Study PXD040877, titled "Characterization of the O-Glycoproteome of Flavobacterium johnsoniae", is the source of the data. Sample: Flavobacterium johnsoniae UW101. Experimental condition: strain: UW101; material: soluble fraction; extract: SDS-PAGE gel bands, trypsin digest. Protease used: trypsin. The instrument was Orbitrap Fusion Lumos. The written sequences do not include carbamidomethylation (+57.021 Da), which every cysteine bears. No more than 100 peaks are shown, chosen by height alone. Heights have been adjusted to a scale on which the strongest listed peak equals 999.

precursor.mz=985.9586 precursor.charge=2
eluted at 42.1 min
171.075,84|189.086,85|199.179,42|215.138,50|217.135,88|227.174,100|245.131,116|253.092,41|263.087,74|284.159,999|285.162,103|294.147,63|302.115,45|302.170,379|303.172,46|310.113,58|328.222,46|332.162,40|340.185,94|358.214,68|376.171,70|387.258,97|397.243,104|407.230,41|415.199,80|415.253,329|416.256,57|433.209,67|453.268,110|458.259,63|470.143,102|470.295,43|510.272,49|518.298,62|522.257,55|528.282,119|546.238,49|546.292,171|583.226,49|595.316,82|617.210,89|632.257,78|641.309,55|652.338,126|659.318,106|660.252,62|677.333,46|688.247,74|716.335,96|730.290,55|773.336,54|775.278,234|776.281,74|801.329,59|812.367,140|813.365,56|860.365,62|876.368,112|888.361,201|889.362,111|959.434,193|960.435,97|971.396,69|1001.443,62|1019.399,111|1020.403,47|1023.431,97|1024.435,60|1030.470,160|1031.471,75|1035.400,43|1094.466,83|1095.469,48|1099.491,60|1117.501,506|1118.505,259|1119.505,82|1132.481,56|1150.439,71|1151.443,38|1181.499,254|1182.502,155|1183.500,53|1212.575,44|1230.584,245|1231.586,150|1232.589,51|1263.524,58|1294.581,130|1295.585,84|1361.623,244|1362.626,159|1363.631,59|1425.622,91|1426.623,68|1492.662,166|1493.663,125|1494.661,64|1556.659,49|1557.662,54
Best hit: STLLMMISAFCGHDLM(ox)K - 0.99
Modifications: oxidation on M16
Molecular formula: C84H139N21O25S4
Calculated monoisotopic mass: 1969.9134 Da
Mass error: -5.4 ppm
Explained intensity: 73%
Backbone bonds with an ion: 14 of 16
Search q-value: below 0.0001
From protein: S-adenosylmethionine:tRNA ribosyltransferase-isomerase (queA, A5FMM5)
Protein positions: 310-326
Taxon: Flavobacterium johnsoniae
Neutral mass: 1969.903 Da
Annotation:
171.075 → b2-H2O
189.086 → b2
284.159 → b3-H2O
285.162 → b3-H2O isotope
294.147 → y2
302.170 → b3
303.172 → b3 isotope
310.113 → int GHD
328.222 → int TLL
332.162 → int MIS
358.214 → int LLM
376.171 → int LMM
387.258 → a4
397.243 → b4-H2O
407.230 → y3
415.253 → b4
416.256 → b4 isotope
458.259 → y4-CH4SO
470.143 → int CGHD
518.298 → a5
522.257 → y4
528.282 → b5-H2O
546.292 → b5
595.316 → y5-CH4SO
641.309 → y5-H2O
652.338 → y6-CH4SO
659.318 → y5
677.333 → b6
716.335 → y6
812.367 → y7-CH4SO
813.365 → y7-CH4SO isotope
876.368 → y7
959.434 → y8-CH4SO
960.435 → y8-CH4SO isotope
1023.431 → y8
1024.435 → y8 isotope
1030.470 → y9-CH4SO
1031.471 → y9-CH4SO isotope
1094.466 → y9
1095.469 → y9 isotope
1117.501 → y10-CH4SO
1118.505 → y10-CH4SO isotope
1119.505 → y10-CH4SO 2nd isotope
1181.499 → y10
1182.502 → y10 isotope
1183.500 → y10 2nd isotope
1230.584 → y11-CH4SO
1231.586 → y11-CH4SO isotope
1232.589 → y11-CH4SO 2nd isotope
1294.581 → y11
1295.585 → y11 isotope
1361.623 → y12-CH4SO
1362.626 → y12-CH4SO isotope
1363.631 → y12-CH4SO 2nd isotope
1425.622 → y12
1426.623 → y12 isotope
1492.662 → y13-CH4SO
1493.663 → y13-CH4SO isotope
1494.661 → y13-CH4SO 2nd isotope
1556.659 → y13
1557.662 → y13 isotope